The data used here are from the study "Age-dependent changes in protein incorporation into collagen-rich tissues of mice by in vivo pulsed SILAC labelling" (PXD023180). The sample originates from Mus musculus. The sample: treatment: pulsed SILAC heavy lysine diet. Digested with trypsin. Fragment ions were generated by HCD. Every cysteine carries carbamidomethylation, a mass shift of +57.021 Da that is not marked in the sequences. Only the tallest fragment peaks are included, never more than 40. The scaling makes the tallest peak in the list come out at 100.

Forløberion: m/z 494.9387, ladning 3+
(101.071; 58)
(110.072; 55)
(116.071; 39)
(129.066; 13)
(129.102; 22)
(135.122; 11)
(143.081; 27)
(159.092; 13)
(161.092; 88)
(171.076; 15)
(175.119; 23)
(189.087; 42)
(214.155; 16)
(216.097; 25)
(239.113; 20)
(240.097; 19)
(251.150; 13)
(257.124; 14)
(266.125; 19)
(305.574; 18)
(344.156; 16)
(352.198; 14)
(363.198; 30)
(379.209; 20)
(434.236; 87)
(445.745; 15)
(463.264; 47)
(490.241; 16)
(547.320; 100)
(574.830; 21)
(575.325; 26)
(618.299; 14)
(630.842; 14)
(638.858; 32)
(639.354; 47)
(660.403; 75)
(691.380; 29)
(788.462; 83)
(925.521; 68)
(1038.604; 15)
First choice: TSQQIHQILASTR
Assignment confidence: very strong, 99%
Could also be: none found
Modifications: none
Chemical formula: C62H107N21O21
Intensity explained: 79%
Cleavages seen: 10 of 12
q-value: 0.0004
Protein: Collagen alpha-3(VI) chain (Col6a3, E9PWQ3)
Species: Mus musculus
Precursor neutral mass: 1481.794 Da
Peptide ends: one end was not made by the enzyme
Assignments:
ion	m/z
y1 +R	175.12
y3 +ST	363.20
y4 +A	434.24
y5 +L	547.32
y6 +I	660.40
y7 +Q	788.46
y8 +H	925.52
y8^2	463.26
y9 +I	1038.60
y12^2 +SQQ	691.38
b2 +TS	189.09
y10-H2O^2	574.83
y10-NH3^2	575.33
y11-H2O^2	638.86
y11-NH3^2	639.35
b2-H2O	171.08
a2	161.09
int(SQ)	216.10
int(IH)	251.15
int(QQ)	257.12
int(HQ)	266.13
int(SQQ)	344.16
int(QIH)	379.21
imm. Q	101.07
imm. H	110.07